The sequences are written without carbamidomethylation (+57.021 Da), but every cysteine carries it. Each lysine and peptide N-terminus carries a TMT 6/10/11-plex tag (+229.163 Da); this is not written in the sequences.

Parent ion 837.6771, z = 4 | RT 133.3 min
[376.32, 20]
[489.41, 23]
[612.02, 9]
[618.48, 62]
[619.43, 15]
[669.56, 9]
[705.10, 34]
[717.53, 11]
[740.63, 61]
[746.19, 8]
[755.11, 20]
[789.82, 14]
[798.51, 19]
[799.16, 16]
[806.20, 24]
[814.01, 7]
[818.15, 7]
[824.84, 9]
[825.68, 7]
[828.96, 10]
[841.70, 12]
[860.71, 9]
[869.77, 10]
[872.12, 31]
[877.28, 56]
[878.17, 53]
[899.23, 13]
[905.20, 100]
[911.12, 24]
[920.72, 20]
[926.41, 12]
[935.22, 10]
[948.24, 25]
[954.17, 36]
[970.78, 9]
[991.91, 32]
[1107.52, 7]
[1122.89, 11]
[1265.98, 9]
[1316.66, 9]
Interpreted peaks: y1 at 376.32 | y2 at 489.41 | y3 at 618.48 | y4 at 717.53 | y12++ at 755.11 | y13++ at 798.51 | y15++ at 869.77 | y16++ at 935.22 | y17++ at 970.78 | b9++ at 612.02 | b10++ at 669.56 | b11++ at 705.10 | b12++ at 740.63 | b14++ at 841.70 | b15++ at 877.28 | b16++ at 920.72 | b20++ at 1122.89 | b23++ at 1265.98 | y15-H2O++ at 860.71 | y3 iso1 at 619.43
Best match: VTYSNVEEADAAMAASPHAVDGNTVELK [highly likely]
Elemental formula: C138[13C]8H233N35[15N]2O50S | Share of listed intensity explained: 49% | Bond coverage: 14 of 27 | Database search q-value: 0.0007 | Protein match: Heterogeneous nuclear ribonucleoprotein A0 (HNRNPA0, Q13151) | Protein's organism: Homo sapiens | Peptide ends: one end was not made by the enzyme | Residues the ladder does not order: V1-A9, P17-V20, D21-N23

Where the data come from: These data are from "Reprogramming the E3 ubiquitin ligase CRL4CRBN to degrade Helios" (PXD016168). Sample organism: Homo sapiens. Experimental condition: run type: fraction series; strain: Jurkat; material: cells; health: T-cell acute lymphoblastic leukemia cell line; time: 4 hours; tmt channels: vehicle (DMSO) x3, ALV1 1 µM, ALV2 1 µM; fraction: 15. The sample was digested using trypsin. Instrument: Orbitrap Fusion Lumos (fragmentation by CID). Fragment m/z values are accurate only to about 0.5.